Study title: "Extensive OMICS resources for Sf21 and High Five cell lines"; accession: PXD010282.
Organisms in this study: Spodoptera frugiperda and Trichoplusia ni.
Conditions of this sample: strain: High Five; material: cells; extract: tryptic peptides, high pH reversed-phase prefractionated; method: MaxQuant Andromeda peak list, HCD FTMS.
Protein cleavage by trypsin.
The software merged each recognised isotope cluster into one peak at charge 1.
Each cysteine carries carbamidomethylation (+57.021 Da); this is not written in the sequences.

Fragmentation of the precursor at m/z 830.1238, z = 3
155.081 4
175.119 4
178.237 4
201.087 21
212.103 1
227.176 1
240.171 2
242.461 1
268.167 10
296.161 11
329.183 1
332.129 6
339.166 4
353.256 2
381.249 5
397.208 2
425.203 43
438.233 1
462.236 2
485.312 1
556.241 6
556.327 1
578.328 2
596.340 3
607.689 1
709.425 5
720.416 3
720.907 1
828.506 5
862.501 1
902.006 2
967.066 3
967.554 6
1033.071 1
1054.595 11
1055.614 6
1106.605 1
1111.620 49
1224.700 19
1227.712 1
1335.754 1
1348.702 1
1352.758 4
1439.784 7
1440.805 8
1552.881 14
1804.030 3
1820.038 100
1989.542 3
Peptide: [Gln->pyro-Glu]-QIAEMLPGILSQLGPEGLNQLKR
Confidence in the match: 99%
Mods: cyclisation to pyroglutamate on the N-terminus; Chemical formula: C110H186N30O33S; Calculated mass: 2487.3519 Da; Order not fixed by the main ion series: Q1-A3, P7-I9, P15-E16, G17-K22
Matched peaks:
175.119 y1
828.506 y7
1054.595 y9
1111.620 y10
1224.700 y11
1352.758 y12
1439.784 y13
1552.881 y14
1820.038 y17
967.066 y18^2+
296.161 b3
425.203 b4
556.241 b5
1335.754 y12-NH3
902.006 y17-NH3^2+
268.167 a3
397.208 a4
155.081 internal PG
201.087 internal AE
227.176 internal IL
329.183 internal LSQ
332.129 internal AEM
381.249 internal LPGI
596.340 internal PGILSQ